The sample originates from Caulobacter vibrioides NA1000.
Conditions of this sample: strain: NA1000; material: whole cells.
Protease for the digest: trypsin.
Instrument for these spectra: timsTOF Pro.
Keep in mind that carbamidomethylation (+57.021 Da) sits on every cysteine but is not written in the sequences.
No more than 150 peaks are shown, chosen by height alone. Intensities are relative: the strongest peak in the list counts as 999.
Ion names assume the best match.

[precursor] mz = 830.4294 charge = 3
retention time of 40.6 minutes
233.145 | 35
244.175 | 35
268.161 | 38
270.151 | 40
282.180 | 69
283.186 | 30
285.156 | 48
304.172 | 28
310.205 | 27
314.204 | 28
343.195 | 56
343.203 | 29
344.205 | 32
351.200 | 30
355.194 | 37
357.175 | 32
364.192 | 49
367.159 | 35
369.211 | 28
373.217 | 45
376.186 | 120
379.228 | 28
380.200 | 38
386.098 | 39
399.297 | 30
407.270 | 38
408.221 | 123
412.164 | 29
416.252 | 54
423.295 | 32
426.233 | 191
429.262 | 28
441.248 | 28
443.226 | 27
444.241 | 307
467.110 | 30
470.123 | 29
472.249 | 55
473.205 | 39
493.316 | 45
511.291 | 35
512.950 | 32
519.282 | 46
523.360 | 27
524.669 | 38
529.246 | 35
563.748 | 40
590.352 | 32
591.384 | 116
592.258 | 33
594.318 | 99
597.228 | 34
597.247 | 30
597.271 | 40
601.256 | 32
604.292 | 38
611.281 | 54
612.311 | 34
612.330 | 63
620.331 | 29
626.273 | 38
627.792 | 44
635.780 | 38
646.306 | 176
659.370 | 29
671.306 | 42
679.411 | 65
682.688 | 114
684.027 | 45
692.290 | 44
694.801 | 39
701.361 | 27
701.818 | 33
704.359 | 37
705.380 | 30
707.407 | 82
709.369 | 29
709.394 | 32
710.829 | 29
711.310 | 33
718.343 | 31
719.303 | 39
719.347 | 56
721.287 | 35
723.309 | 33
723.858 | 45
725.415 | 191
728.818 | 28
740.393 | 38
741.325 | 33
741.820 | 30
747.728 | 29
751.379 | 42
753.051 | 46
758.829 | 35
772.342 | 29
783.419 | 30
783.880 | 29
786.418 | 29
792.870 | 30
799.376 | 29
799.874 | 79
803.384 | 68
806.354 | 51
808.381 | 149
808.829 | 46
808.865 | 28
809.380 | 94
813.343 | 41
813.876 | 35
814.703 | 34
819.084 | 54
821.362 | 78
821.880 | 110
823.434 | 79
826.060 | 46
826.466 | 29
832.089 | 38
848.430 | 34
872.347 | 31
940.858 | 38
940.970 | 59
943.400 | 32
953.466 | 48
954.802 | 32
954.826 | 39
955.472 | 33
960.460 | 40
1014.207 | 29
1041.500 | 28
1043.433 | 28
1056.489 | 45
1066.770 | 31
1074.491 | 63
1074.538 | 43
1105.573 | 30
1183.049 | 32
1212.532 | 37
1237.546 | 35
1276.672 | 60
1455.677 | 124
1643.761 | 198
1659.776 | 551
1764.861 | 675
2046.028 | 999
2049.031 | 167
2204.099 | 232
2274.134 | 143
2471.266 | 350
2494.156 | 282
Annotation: y20 at 2046.028 | y17 at 1764.861 | b5 at 444.241 | y22 at 2204.099 | b8 at 725.415 | b5-H2O at 426.233 | y14 at 1455.677 | y4 at 376.186 | PAIPIV internal at 591.384 | b7-H2O at 594.318 | b8-H2O at 707.407 | PAI internal at 282.180 | b7 at 612.330 | b4 at 343.195 | a5 at 416.252 | y8 at 806.354 | y10 at 1056.489 | y5-H2O at 473.205 | b3-H2O at 268.161 | y12-NH3^2 at 635.780 | y9 at 943.400 | IPIV internal at 423.295 | PAI internal M+1 at 283.186 | b23-H2O^2 at 1105.573
Call: ITAGTPAIPIVPAACLHDLSN[Deamidated]GGDK (more likely than not)
Precursor neutral mass: 2488.266 Da